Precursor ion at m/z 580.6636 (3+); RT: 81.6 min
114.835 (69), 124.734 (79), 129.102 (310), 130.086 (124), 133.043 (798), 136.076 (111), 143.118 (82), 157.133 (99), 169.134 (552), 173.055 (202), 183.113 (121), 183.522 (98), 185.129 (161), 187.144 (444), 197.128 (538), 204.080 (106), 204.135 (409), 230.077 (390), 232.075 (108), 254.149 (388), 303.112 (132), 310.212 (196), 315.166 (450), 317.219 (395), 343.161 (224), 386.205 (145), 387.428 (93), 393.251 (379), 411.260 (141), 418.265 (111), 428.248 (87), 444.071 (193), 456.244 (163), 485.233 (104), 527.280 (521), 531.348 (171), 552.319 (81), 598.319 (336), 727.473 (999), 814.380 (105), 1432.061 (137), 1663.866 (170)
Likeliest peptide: N(+0.98)GGIIAAIC(+57.02)AAPVLTLGK
Match confidence: 0.98
Other possibilities: nothing close
PTMs: deamidation on N1 and carbamidomethylation on C9; Molecular formula: C77H134N20O23S; Mass error: +2.2 ppm; Share of listed intensity explained: 59%; Cleavages seen: 11 of 17; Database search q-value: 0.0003; Residues whose order the peaks leave open: N1-G2, I8-A11, P12-V13, G17-K18
Identified fragments:
114.835 69 unknown
124.734 79 unknown
129.102 310 y1-H2O+
130.086 124 y1-NH3+
133.043 798 C(cam) immonium
136.076 111 unknown
143.118 82 unknown
157.133 99 unknown
169.134 552 unknown
173.055 202 b2+
183.113 121 unknown
183.522 98 unknown
185.129 161 unknown
187.144 444 unknown
197.128 538 unknown
204.080 106 unknown
204.135 409 y2+
230.077 390 b3+
232.075 108 unknown
254.149 388 unknown
303.112 132 internal-C(+57.02)AA
310.212 196 internal-PVL
315.166 450 a4+
317.219 395 y3+
343.161 224 b4+
386.205 145 unknown
387.428 93 unknown
393.251 379 unknown
411.260 141 internal-PVLT
418.265 111 y4+
428.248 87 a5+
444.071 193 unknown
456.244 163 b5+
485.233 104 unknown
527.280 521 b6+
531.348 171 y5+
552.319 81 unknown
598.319 336 b7+
727.473 999 y7+
814.380 105 unknown
1432.061 137 unknown
1663.866 170 unknown

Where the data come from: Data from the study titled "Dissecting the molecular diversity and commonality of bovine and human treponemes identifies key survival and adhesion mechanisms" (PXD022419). Recorded for this sample: material: cell pellet. For digestion, trypsin was used. The mass spectrometer was Q Exactive.